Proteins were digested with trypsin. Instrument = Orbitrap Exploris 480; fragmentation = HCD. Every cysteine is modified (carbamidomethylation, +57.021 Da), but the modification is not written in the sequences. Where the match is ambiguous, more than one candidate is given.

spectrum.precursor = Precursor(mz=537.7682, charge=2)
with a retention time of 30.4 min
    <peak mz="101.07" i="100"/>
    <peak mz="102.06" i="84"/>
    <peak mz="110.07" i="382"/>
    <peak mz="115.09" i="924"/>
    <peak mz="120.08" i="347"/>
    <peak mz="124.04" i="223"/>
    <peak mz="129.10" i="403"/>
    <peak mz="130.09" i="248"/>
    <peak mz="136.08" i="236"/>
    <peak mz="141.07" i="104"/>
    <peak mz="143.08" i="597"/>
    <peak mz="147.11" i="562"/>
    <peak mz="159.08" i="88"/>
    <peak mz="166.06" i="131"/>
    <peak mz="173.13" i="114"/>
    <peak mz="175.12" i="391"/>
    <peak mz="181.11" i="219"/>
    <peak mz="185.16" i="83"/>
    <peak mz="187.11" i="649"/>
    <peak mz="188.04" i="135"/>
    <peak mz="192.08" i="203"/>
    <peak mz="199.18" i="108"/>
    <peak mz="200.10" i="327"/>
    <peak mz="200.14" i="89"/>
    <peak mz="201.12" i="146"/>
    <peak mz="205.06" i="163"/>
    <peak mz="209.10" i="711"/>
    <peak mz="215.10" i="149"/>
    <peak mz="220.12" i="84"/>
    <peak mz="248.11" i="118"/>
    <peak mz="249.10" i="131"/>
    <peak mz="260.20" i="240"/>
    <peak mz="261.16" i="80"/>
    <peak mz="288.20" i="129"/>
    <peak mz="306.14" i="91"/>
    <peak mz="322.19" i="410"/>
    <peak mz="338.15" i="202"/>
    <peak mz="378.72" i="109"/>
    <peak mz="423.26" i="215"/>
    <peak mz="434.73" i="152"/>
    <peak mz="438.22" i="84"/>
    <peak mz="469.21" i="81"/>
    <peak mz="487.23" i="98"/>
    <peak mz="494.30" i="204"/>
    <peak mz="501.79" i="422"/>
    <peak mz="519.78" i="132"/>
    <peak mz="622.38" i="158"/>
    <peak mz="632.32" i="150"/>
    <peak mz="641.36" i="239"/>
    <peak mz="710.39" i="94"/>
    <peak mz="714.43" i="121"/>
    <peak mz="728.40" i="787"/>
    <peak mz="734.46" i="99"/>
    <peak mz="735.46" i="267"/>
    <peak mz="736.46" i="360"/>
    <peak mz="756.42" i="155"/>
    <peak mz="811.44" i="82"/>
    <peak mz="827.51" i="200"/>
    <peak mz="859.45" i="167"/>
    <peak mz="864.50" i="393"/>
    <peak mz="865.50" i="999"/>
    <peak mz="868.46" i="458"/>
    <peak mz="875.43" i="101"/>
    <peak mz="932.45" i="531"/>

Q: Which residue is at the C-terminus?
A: Lysine, symbol K.

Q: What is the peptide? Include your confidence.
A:
  SAGMSFAYIK - 99%

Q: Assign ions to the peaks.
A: 120.08: immonium F, 129.10: y1-H2O, 130.09: y1-NH3, 136.08: immonium Y, 141.07: b2-H2O, 147.11: y1, 159.08: b2, 260.20: y2, 306.14: internal SFA, 423.26: y3, 469.21: internal SFAY, 494.30: y4, 641.36: y5, 710.39: y6-H2O, 728.40: y6

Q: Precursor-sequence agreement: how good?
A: The expected m/z is 537.7681, making the error +0.3 ppm.

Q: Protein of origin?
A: Lysozyme (FRZ02_04715, A0ABY3H0J0, Streptomyces albidoflavus), residues 101 to 110 (shared; other genes: 1).